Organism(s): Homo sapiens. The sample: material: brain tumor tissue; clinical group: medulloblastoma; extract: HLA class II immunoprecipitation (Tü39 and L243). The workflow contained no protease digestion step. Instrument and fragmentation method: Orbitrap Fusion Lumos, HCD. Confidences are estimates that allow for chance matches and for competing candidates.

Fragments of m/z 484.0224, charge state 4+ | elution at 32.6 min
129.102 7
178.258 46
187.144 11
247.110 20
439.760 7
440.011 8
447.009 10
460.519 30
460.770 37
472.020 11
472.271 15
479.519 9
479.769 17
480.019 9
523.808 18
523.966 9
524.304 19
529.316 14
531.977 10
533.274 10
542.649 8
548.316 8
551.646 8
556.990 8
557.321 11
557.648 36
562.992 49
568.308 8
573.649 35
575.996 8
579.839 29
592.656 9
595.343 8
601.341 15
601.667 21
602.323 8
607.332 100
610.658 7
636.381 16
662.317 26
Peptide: LTGYRVRVTPKEKTGPM 90%
Modifications: none; Molecular formula: C85H145N25O24S; Monoisotopic mass: 1932.0615 Da; Precursor error: -0.5 ppm; Intensity explained: 45%; Bond coverage: 7 of 16; From protein: Fibronectin (FN1, P02751)
Identified fragments: 187.144 -> a2 | 247.110 -> y2 | 479.519 -> parent-H2O(4+) | 479.769 -> parent-NH3(4+) | 480.019 -> parent-NH3(4+) iso1 | 523.808 -> b9(2+) | 533.274 -> y5 | 562.992 -> b15(3+) | 573.649 -> y15(3+) | 595.343 -> b16(3+) | 607.332 -> y16(3+) | 636.381 -> b11(2+) | 662.317 -> y6